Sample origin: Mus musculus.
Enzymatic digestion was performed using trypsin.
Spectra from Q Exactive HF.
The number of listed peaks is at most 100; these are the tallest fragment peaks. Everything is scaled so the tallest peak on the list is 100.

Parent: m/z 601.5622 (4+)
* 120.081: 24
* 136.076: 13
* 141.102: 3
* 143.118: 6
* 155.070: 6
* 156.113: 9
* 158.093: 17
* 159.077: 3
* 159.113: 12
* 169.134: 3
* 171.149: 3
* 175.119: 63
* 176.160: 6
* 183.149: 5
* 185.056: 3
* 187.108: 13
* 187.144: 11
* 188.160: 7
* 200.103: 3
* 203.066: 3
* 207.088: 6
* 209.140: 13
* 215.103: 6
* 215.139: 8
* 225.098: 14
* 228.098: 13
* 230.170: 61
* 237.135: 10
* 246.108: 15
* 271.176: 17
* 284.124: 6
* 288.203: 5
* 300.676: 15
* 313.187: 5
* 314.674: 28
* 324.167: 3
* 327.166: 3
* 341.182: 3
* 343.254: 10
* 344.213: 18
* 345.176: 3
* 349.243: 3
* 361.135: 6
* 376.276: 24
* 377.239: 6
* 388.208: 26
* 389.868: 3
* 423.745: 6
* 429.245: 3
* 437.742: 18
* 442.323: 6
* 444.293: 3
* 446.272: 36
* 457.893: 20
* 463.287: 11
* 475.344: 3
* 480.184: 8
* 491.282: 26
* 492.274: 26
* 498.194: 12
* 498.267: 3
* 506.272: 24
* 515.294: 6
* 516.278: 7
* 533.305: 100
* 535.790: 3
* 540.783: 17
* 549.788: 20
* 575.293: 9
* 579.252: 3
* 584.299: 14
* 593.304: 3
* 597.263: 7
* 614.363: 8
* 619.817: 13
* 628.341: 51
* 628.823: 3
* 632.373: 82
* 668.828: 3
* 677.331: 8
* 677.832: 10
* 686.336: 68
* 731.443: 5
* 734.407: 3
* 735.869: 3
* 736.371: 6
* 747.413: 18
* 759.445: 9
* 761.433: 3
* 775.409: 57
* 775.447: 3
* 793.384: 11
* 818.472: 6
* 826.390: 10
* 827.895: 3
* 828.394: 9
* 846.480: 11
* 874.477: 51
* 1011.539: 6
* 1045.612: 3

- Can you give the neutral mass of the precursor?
  Multiplying (m/z − 1.00728) by 4 gives a neutral mass of 2402.220 Da.

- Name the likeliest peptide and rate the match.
  (tmt)-NFHFVHSSADVDSVVSGTLR
Assignment confidence: 0.99

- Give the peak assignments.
  y5 at 533.305, y6 at 632.373, b10(2+) at 686.336, y1 at 175.119, cleaved tag at 230.170, b4 at 775.409, b5 at 874.477, b3 at 628.341, y4 at 446.272, b3(2+) at 314.674, b4(2+) at 388.208, b2 at 491.282, F immonium at 120.081, b6(2+) at 506.272, b7(2+) at 549.788, b10(3+) at 457.893, a4 at 747.413, b5(2+) at 437.742, b1 at 344.213, y1-NH3 at 158.093, y2-NH3 at 271.176, b7-H2O(2+) at 540.783, int(SSA) at 246.108, b8-H2O(2+) at 584.299, int(HS) at 225.098, int(VH-CO) at 209.140, int(SSA-H2O) at 228.098, int(SV) at 187.108, b9-H2O(2+) at 619.817, int(SV-CO) at 159.113, int(TL-CO) at 187.144, a2 at 463.287, a5 at 846.480, b12(2+) at 793.384, b10-H2O(2+)+i at 677.832, int(VH) at 237.135, b13-NH3(2+) at 828.394, b10-H2O(2+) at 677.331, int(TL) at 215.139, y6-H2O at 614.363, y5-NH3 at 516.278, int(SSAD) at 361.135, int(DV) at 215.103, y5-H2O at 515.294, int(HS-H2O) at 207.088, b6 at 1011.539, y8 at 818.472, y2 at 288.203, y7 at 731.443, b9(2+) at 628.823, b11(2+) at 735.869, int(VSGT) at 345.176, y4-NH3 at 429.245, int(SA) at 159.077, b13-H2O(2+) at 827.895, b8(2+) at 593.304, int(VHS) at 324.167, int(DS-H2O) at 185.056, int(DS) at 203.066